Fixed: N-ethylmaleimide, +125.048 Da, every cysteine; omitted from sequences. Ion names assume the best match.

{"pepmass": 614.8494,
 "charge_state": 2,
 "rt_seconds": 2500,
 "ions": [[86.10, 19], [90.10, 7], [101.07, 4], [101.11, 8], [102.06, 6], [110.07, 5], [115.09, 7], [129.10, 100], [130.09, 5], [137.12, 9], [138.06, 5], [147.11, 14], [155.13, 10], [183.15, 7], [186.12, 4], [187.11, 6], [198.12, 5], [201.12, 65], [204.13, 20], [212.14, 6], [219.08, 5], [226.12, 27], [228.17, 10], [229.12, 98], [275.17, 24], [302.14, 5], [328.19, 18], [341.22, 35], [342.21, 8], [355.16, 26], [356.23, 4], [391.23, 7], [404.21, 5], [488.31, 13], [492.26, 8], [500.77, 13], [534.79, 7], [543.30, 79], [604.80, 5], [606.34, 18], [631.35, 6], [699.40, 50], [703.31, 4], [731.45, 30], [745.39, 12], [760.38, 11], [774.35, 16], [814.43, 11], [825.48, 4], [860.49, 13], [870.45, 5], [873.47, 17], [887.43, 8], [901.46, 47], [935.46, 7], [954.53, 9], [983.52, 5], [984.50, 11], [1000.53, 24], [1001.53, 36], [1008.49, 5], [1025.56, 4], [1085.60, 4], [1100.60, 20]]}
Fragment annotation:
y1 +K 147.11
y2 +G 204.13
y3 +A 275.17
y4 +Q(+0.98) 404.21
y6 +NI 631.35
y7 +E 760.38
y8 +L 873.47
y9 +Q 1001.53
y10 +V 1100.60
b2 +KV 228.17
b3 +Q 356.23
b7 825.48
b8 +Q(+0.98) 954.53
b9 +A 1025.56
y1-H2O 129.10
y1-NH3 130.09
y2-H2O 186.12
y2-NH3 187.11
y9-H2O 983.52
y9-NH3 984.50
y9-H2O^2+ 492.26
a1 101.11
precursor-NH3^2+ 606.34
int VQL 341.22
immonium L/I 86.10
immonium Q 101.07
immonium E 102.06
Candidates, best first: {"KVQLENIQ(+0.98)AGK": "confident"}
Mods: deamidation on Q8 | Elemental formula: C53H93N15O18 | Calculated mass: 1227.6823 Da | Cleavages seen: 9 of 10 | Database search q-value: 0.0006 | From protein: T-complex protein 1 subunit gamma (CCT3, P48605) | Precursor neutral mass: 1227.684 Da

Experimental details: Source species: Drosophila melanogaster. The sample: strain: S2R+; material: cells; silac mix: Hakai knockdown (heavy) vs lacZ control knockdown (light), forward. Proteolysis was carried out with trypsin. Spectra were acquired by HCD fragmentation; the instrument was Q Exactive Plus.